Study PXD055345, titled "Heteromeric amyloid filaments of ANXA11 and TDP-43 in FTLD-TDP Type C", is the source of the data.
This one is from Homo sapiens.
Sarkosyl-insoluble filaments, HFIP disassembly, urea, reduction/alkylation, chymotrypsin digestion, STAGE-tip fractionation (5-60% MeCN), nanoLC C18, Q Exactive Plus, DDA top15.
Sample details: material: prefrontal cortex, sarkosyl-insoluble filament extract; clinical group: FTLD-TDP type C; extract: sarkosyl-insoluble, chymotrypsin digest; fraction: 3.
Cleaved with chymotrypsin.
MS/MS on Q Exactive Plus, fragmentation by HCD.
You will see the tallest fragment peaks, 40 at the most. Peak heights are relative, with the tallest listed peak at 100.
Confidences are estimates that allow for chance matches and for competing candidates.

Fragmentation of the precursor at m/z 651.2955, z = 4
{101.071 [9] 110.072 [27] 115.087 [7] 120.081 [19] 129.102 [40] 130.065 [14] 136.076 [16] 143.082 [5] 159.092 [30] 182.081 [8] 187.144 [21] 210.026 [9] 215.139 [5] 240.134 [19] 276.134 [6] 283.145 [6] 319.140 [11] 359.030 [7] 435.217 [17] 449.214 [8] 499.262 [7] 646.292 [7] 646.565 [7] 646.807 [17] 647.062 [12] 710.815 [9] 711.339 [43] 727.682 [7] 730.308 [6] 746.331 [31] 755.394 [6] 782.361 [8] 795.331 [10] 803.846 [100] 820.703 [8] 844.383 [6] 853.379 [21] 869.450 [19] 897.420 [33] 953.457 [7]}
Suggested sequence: AAERAPDWVDAEEC[Carbamidomethyl]HRC[Carbamidomethyl]RVQF (confidence 90%)
Calculated mass: 2601.1601 Da | Intensity explained: 60% | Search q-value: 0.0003 | Source protein: Hepatocyte growth factor-regulated tyrosine kinase substrate (HGS, O14964) | Location: 153-173 | Stretches of unproven order: E3-A5, P6-D7, E13-F21
What each peak is: {"imm. Q": 101.071, "imm. H": 110.072, "a2": 115.087, "imm. F": 120.081, "b2": 143.082, "imm. W": 159.092, "y2-H2O": 276.134, "b8++": 449.214, "b5": 499.262, "y9++": 646.292, "y10++": 710.815, "b7": 711.339, "y11++": 746.331, "y12-NH3++": 795.331, "y12++": 803.846, "y19+++": 820.703, "y20+++": 844.383, "y13++": 853.379, "b8": 897.420}